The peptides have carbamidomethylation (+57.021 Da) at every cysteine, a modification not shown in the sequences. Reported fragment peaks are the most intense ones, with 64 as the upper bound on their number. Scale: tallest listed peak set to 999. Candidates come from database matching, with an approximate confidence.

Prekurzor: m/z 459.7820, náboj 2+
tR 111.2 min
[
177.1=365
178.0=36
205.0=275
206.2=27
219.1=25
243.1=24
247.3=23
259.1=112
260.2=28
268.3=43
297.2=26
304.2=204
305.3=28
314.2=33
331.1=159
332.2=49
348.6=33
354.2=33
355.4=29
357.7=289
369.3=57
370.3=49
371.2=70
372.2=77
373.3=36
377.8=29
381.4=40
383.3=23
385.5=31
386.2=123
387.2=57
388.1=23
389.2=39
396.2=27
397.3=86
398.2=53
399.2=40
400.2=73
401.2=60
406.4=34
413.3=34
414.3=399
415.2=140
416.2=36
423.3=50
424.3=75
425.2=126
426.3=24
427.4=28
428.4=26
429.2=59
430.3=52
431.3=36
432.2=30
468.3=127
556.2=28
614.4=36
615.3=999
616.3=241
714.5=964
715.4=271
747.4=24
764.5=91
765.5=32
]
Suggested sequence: GFVFSLIK[Label:13C(6)15N(2)]
Match probability: 0.99
Could also be: none in contention
Mods: a heavy SILAC label on K8
Elemental formula: C40[13C]6H71N7[15N]2O10
Theoretical neutral mass: 917.5466 Da
Mass error: +3.1 ppm
Share of listed intensity explained: 58%
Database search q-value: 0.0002
Protein: Dedicator of cytokinesis protein 7 (DOCK7, Q96N67)
Residues: 1088-1095
Precursor neutral mass: 917.549 Da
Order not fixed by the main ion series: G1-F2
Fragment annotation: 268.3 (y2 +IK[Label:13C(6)15N(2)]); 381.4 (y3 +L); 468.3 (y4 +S); 615.3 (y5 +F); 714.5 (y6 +V); 357.7 (y6++); 205.0 (b2 +GF); 304.2 (b3 +V); 764.5 (b7); 177.1 (a2); 616.3 (y5 isotope); 715.4 (y6 isotope); 765.5 (b7 isotope)

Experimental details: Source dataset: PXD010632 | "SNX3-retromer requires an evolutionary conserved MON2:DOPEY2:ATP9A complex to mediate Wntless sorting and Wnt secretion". Sample species: Homo sapiens. Sample details: strain: RPE-1; material: cell lysate; extract: GFP nanotrap immunoprecipitation; silac channels: GFP (light), GFP-SNX3 (medium), GFP-SNX12 (heavy). The protein sample was treated with trypsin for digestion. Instrument: LTQ Orbitrap Velos, CID. Expect fragment mass errors of up to 0.5 m/z.